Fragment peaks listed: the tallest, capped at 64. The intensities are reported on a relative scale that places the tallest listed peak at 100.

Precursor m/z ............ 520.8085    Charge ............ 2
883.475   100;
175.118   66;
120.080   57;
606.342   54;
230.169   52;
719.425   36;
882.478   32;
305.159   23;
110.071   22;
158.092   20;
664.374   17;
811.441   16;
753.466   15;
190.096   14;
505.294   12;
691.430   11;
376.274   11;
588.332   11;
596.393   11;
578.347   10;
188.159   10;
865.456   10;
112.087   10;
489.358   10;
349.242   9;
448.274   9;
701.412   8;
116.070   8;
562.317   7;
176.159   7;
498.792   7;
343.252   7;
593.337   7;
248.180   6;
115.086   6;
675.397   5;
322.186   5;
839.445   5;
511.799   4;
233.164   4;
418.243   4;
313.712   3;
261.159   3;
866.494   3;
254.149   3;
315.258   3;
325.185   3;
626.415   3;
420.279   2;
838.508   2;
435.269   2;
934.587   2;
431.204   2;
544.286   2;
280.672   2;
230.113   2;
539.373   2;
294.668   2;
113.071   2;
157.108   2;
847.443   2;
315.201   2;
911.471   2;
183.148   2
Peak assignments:
- y1 +R, 175.118
- y2 +F, 322.186
- y3 +L, 435.269
- y5 +GT, 593.337
- y6 +A, 664.374
- b2 +[TMT6plex]-FA, 448.274
- b3 +G, 505.294
- b4 +T, 606.342
- b5 +L, 719.425
- b6 +F, 866.494
- y1-H2O, 157.108
- y1-NH3, 158.092
- y2-NH3, 305.159
- y3-NH3, 418.243
- b4-H2O, 588.332
- b5-H2O, 701.412
- a1, 349.242
- a2, 420.279
- a4, 578.347
- a5, 691.430
- precursor-H2O²⁺, 511.799
- int. AGT, 230.113
- int. LF-CO, 233.164
- int. LF, 261.159
- immonium R-NH3, 112.087
- immonium F, 120.080
- cleaved tag, 230.169
Best match: [TMT6plex]-FAGTLFR
Estimated probability: 0.99
Runners-up: n/a
Formula: C47[13C]4H78N11[15N]O11; Calculated mass: 1039.6018 Da; Intensity explained: 56%; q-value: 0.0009; Species: Nematostella vectensis; Neutral mass: 1039.602 Da; Residues the ladder does not order: none

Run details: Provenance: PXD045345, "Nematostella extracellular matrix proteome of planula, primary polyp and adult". Species of origin: Nematostella vectensis. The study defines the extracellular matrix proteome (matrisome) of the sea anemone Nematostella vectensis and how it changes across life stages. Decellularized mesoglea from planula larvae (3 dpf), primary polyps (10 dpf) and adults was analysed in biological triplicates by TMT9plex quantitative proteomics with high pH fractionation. Recorded for this sample: material: decellularized mesoglea (extracellular matrix). Cleaved with trypsin. Instrument | Q Exactive.